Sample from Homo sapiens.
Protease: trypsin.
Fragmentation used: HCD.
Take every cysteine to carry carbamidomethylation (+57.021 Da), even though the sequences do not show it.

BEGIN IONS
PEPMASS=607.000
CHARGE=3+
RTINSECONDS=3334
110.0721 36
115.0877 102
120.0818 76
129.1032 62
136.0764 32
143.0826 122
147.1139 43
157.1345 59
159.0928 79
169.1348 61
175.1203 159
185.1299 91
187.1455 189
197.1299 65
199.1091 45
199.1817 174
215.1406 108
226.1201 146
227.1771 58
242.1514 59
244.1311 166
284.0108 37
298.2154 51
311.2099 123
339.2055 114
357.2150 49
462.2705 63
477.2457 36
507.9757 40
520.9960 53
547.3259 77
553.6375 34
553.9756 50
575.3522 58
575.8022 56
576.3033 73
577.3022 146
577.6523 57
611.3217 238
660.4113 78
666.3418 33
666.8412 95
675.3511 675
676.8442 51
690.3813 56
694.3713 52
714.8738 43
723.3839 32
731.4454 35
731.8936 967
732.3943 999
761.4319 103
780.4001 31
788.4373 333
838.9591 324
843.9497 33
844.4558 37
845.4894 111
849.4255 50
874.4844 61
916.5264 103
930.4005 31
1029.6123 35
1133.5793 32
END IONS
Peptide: AATLIQANWRGYWLR, secure
Modifications: none; Chemical formula: C85H127N25O20; Calculated monoisotopic mass: 1817.9689 Da; Explained intensity: 72%; Backbone bonds with an ion: 9 of 14; Protein: IQ domain-containing protein N (IQCN, Q9H0B3); Protein positions: 106-120; Species: Homo sapiens; Measured neutral mass: 1817.978 Da; Order not shown by the fragments: N8-R10, G11-L14
Peaks accounted for: 115.0877: a2; 136.0764: imm. Y; 143.0826: b2; 159.0928: imm. W; 175.1203: y1; 187.1455: internal TL-CO; 197.1299: internal TL-H2O; 199.1817: internal LI-CO; 215.1406: internal TL; 226.1201: b3-H2O; 227.1771: internal LI; 242.1514: internal IQ; 244.1311: b3; 339.2055: b4-H2O; 357.2150: b4; 575.8022: y8²⁺; 576.3033: y8²⁺ 13C; 611.3217: y9²⁺; 666.8412: y10-NH3²⁺; 675.3511: y10²⁺; 694.3713: y5; 723.3839: y11-NH3²⁺; 731.8936: y11²⁺; 732.3943: y11²⁺ 13C; 788.4373: y12²⁺; 838.9591: y13²⁺; 874.4844: y14²⁺; 1133.5793: y8-NH3